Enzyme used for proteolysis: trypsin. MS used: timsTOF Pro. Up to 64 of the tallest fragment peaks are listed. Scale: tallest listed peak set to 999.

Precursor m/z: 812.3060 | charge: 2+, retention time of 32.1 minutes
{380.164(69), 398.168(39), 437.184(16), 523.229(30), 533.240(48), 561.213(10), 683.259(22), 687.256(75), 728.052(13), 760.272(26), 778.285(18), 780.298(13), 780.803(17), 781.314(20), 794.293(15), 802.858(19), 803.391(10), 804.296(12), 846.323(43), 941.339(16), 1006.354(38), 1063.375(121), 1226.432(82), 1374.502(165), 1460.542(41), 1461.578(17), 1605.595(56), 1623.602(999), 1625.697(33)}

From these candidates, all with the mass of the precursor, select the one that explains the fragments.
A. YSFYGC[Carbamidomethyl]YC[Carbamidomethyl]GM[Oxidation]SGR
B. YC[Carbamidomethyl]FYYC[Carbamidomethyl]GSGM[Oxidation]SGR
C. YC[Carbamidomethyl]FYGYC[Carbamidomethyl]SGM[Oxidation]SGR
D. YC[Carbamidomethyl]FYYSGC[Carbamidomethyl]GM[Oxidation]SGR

A
The counts of b and y ions that match are 10 for A, 2 for B, 2 for C and 4 for D.

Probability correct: 99%
Fragment matches: 380.16 b3-H2O; 398.17 b3; 523.23 y5; 683.26 y6; 687.26 y11++; 760.27 b6-H2O; 778.29 b6; 846.32 y7; 1006.35 y8; 1063.38 y9; 1226.43 y10; 1460.54 y12; 1623.60 prec